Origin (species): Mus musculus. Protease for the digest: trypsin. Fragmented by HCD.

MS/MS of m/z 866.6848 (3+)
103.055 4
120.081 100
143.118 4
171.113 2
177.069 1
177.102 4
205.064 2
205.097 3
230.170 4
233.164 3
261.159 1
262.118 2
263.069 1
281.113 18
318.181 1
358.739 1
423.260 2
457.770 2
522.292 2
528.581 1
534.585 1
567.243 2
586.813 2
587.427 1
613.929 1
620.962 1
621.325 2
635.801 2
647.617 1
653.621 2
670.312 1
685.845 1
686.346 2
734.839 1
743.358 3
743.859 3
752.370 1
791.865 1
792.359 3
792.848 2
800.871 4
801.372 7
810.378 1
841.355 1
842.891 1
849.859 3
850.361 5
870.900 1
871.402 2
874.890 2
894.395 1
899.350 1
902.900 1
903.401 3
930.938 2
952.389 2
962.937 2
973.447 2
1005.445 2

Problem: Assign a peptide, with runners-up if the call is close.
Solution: (+229.16)-K(+229.16)EES(+79.97)EES(+79.97)EDDM(+15.99)GFGLFD (confidence 0.99)

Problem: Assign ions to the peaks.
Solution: immonium F 120.081, y2 281.113, b10-H3PO4^2+ 13C 850.361, internal GL-CO 143.118, intact tag 230.170, internal GF-CO 177.102, internal LF-CO 233.164, internal GF 205.097, b10-H3PO4^2+ 849.859, b5-H3PO4^2+ 522.292, internal GFG 262.118, b4-H3PO4^2+ 457.770, b3^2+ 423.260, b6-H3PO4^2+ 586.813, b6^2+ 635.801, internal GL 171.113, internal M(+15.99)G 205.064, b2^2+ 358.739, internal LF 261.159, b8-H3PO4^2+ 734.839, internal DM(+15.99) 263.069, b1 587.427, internal FGL 318.181, b7-H3PO4^2+ 670.312, internal M(+15.99)G-CO 177.069

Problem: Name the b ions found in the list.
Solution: b1, b2, b3 and b6.

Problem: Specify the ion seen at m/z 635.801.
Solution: The peak at m/z 635.801 is assigned to b6^2+, which represents the first 6 residues (KEESEE), charge 2+.